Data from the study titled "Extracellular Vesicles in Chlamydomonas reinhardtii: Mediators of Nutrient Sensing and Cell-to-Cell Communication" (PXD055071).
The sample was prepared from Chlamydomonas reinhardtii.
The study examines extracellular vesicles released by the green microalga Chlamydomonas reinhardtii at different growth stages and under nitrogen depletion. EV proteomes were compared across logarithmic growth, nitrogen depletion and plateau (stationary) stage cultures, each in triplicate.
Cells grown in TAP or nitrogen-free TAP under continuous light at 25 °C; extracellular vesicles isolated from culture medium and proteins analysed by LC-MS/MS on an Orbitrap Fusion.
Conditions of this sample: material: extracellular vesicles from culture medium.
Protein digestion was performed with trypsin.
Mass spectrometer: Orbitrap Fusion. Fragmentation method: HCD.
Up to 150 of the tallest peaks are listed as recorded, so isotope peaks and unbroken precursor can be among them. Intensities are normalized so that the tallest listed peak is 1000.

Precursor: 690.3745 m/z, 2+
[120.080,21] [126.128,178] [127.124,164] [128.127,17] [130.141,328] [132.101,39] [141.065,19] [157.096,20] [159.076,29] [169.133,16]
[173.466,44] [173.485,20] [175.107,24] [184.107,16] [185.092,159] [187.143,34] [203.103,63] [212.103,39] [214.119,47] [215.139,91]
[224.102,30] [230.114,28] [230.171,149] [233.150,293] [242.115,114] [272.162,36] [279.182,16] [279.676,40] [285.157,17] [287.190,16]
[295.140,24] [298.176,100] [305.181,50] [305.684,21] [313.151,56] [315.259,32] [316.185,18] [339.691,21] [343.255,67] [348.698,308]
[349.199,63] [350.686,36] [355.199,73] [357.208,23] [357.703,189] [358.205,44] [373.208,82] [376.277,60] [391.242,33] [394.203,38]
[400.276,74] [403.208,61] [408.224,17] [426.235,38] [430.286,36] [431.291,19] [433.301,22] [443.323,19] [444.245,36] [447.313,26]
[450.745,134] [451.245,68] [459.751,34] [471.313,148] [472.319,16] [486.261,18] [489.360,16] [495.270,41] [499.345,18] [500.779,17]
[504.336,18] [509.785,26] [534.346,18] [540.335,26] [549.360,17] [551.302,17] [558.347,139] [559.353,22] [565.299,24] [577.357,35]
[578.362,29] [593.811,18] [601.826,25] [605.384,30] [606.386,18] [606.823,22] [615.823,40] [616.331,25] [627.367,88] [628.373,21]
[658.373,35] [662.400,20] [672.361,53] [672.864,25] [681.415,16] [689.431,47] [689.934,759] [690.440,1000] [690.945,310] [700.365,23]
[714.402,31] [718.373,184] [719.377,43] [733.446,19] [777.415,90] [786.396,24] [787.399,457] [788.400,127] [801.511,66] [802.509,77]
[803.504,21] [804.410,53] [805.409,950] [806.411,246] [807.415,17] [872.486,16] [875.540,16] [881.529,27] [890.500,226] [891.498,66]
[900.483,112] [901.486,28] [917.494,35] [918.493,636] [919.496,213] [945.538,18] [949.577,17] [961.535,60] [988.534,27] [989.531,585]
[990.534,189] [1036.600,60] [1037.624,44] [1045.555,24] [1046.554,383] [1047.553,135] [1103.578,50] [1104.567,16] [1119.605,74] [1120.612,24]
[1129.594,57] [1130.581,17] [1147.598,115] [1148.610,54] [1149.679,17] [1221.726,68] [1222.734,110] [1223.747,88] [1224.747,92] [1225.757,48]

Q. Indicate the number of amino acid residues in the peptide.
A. Number of residues: 12.

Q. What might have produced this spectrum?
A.
1. (+229.16)-GLASC(+57.02)SLAGTTL (99%)

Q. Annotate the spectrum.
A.
126.13,reporter
127.12,reporter
128.13,reporter
130.14,reporter
132.10,y1
141.07,int(AS-H2O)
159.08,int(AS)
175.11,int(TT-CO)
185.09,int(TT-H2O)
203.10,int(TT)
212.10,int(AGT-H2O)
215.14,y2-H2O
230.11,int(AGT)
230.17,tag ion
233.15,y2
272.16,int(LAS)
287.19,b1
316.19,y3-H2O
373.21,y4-H2O
400.28,b2
443.32,a3
444.25,y5-H2O
471.31,b3
472.32,b3 iso1
540.34,b4-H2O
558.35,b4
559.35,b4 iso1
700.37,b5-H2O
718.37,b5
719.38,b5 iso1
777.42,a6
787.40,b6-H2O
788.40,b6-H2O iso1
805.41,b6
806.41,b6 iso1
807.42,b6 iso2
890.50,a7
891.50,a7 iso1
900.48,b7-H2O
901.49,b7-H2O iso1
918.49,b7
919.50,b7 iso1
961.54,a8
989.53,b8
990.53,b8 iso1
1046.55,b9
1047.55,b9 iso1
1119.61,a10
1120.61,a10 iso1
1129.59,b10-H2O
1147.60,b10
1148.61,b10 iso1